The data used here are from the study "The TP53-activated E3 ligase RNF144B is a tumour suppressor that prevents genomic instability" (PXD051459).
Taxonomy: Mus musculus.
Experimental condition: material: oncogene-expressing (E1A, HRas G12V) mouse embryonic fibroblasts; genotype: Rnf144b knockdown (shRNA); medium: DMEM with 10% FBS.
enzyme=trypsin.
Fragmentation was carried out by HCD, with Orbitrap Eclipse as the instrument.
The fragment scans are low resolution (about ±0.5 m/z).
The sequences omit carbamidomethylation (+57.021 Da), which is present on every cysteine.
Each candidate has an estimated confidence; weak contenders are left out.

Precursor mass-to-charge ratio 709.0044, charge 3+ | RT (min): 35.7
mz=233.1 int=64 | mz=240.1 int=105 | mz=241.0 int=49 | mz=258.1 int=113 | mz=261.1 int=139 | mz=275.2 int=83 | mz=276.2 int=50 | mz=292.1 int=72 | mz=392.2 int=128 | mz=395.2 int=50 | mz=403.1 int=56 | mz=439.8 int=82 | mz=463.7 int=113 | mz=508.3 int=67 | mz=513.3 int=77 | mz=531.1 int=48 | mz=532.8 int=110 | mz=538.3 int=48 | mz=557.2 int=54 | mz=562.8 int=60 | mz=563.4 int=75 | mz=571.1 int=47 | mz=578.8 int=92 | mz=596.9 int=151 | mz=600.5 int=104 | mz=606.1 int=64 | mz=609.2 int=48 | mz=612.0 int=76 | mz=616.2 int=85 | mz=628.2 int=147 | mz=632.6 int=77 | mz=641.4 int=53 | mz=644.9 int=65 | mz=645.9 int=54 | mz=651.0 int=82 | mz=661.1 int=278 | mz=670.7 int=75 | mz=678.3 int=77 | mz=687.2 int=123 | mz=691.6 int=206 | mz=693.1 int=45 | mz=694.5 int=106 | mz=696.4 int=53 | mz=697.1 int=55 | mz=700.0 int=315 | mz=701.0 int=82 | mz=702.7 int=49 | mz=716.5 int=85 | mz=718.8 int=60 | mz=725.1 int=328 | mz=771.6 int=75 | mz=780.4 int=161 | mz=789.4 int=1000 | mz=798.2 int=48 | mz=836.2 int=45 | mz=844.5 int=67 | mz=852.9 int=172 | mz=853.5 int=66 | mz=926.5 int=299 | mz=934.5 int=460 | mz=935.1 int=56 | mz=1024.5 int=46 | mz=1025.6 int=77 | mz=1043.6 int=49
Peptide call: EQYQQQQQWGSR[Methyl]GGFAGR
Match probability: 70%
Competing matches: EQYQQQQQWGSRGGFAGR[Methyl] [15%]
Positional isomers that this scan does not fully resolve.
Protein's organism: Mus musculus
What each peak is (first sequence): y9(2+) 439.8, y10(2+) 532.8, y11(2+) 596.9, y12(2+) 661.1, y13(2+) 725.1, y14(2+) 789.4, y15(2+) 852.9, y16(2+) 934.5, b2 258.1, b4(2+) 275.2, b11(2+) 696.4, b2-H2O 240.1